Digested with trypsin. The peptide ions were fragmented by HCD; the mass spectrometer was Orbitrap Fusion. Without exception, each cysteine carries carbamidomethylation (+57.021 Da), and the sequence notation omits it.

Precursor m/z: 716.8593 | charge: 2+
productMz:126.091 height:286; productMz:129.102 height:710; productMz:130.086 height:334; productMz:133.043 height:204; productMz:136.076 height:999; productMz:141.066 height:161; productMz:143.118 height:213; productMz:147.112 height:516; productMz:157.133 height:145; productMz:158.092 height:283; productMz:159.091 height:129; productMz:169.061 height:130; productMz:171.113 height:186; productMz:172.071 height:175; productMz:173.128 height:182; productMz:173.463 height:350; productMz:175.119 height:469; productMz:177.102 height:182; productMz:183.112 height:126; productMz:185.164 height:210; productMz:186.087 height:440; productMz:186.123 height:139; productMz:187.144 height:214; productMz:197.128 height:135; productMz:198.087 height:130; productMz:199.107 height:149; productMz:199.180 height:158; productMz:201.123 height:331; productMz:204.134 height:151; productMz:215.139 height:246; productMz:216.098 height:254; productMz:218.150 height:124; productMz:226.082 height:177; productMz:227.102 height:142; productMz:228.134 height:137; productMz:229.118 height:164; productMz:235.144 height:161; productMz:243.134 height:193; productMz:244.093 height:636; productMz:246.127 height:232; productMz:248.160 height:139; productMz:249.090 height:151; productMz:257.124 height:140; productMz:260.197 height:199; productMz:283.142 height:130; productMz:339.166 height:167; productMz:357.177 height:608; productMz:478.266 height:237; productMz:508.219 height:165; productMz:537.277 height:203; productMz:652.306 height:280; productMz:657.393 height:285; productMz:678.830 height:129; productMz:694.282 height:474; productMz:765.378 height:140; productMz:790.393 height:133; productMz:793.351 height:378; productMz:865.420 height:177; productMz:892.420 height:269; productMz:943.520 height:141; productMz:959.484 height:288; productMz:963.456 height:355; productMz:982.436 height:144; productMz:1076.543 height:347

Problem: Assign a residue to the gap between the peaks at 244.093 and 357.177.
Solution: The separation is 113.084, consistent with leucine or isoleucine (L/I) at residue mass 113.084.

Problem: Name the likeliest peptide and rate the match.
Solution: NEILAVVGESGCGK [99%]

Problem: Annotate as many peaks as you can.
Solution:
147.11,y1 +K
204.13,y2 +G
508.22,y5 +SGC
694.28,y7 +GE
793.35,y8 +V
892.42,y9 +V
963.46,y10 +A
1076.54,y11 +L
244.09,b2 +NE
357.18,b3 +I
129.10,y1-H2O
130.09,y1-NH3
186.12,y2-H2O
226.08,b2-H2O
339.17,b3-H2O
216.10,a2
133.04,imm C(cam)

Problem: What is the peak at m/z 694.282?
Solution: m/z 694.282 is assigned as y7, that is, the last 7 residues (GESGCGK), charge 1+.

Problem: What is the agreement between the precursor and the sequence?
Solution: The calculated m/z is 716.8587, so the error is +0.9 ppm.

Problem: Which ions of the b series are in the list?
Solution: b2 and b3.